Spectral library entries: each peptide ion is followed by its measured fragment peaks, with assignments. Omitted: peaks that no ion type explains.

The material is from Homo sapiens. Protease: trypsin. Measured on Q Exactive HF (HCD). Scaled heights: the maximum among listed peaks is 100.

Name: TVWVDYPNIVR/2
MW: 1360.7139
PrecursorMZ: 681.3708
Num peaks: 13
136.076 29 imm(Y)
159.092 100 imm(W)
173.129 91 a2
175.120 41 y1
183.114 11 b2-H2O
201.125 39 b2
387.210 22 b3
598.373 47 y5
601.298 53 b5
761.433 70 y6
876.458 99 y7
975.522 37 y8
1161.619 38 y9
Conf.: very strong, 99%

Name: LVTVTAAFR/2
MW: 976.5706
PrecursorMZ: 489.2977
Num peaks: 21
72.082 31 imm(V)
74.061 5 imm(T)
86.097 100 imm(L/I)
120.082 15 imm(F)
158.093 2 y1-NH3
173.129 9 int(VT-CO)
175.120 12 y1
183.113 3 int(VT-H2O)
185.165 25 a2
201.124 6 int(VT)
213.161 9 b2
296.201 3 b3-H2O
314.208 2 b3
322.191 1 y2
393.223 1 y3
464.268 3 y4
548.296 1 y5-NH3
565.313 12 y5
664.376 4 y6
748.397 2 y7-NH3
765.428 21 y7
Conf.: very strong, 99%

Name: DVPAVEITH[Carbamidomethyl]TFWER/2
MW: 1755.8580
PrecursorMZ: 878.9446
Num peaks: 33
141.103 9 int(PA-CO)
143.118 8 int(AV-CO)
169.098 28 int(PA)
171.113 3 int(AV)
175.120 20 y1
187.109 22 a2
197.129 4 int(VP)
215.102 5 b2
268.169 16 int(VPA)
312.159 9 b3
316.134 4 int(WE)
383.195 11 b4
397.210 24 int(PAVE)
490.245 7 y3
517.255 3 y7++
573.783 4 y8++
611.314 6 b6
629.298 5 y9-H2O++
637.311 7 y4
638.314 12 y9++
687.851 13 y10++
723.366 10 y11++
738.358 13 y5
762.895 8 y12-H2O++
763.388 12 y12-NH3++
771.896 100 y12++
870.434 9 prec-NH3++
932.444 17 y6
1033.494 34 y7
1146.581 18 y8
1258.603 4 y9-NH3
1275.617 28 y9
1374.684 10 y10
Conf.: strong, 90%